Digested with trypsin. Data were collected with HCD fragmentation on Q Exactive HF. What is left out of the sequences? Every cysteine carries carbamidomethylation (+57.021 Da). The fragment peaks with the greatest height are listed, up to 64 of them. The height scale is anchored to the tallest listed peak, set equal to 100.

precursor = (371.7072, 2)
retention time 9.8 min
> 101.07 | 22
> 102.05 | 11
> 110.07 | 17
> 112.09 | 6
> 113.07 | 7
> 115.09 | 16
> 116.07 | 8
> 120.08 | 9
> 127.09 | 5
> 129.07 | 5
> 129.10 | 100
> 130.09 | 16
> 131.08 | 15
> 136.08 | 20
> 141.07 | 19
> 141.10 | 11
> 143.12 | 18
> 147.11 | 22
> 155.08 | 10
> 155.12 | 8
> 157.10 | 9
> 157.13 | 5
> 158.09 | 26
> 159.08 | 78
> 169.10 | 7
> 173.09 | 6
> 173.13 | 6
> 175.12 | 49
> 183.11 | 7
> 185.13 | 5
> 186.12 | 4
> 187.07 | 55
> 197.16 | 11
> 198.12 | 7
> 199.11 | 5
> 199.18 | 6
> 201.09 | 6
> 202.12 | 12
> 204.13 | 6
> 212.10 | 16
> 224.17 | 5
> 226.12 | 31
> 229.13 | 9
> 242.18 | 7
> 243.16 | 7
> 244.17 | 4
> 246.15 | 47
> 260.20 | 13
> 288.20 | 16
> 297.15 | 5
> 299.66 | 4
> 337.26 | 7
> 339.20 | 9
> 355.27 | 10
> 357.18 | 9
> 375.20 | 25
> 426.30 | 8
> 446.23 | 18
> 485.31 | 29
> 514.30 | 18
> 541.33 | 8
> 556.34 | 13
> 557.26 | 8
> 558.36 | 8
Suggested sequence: DAAPQLK
Est. probability: 0.90
Mods: none; Chemical formula: C32H55N9O11; Monoisotopic mass: 741.4021 Da; Mass error: -3.0 ppm; Cleavages seen: 4 of 6; Stretches of unproven order: D1-A2, P4-Q5
Fragment ions: 147.11 (y1); 260.20 (y2); 485.31 (y4); 243.16 (y4 2+); 556.34 (y5); 187.07 (b2); 129.10 (y1-H2O); 130.09 (y1-NH3); 242.18 (y2-H2O); 159.08 (a2); 297.15 (internal APQ); 339.20 (internal PQL); 101.07 (imm Q)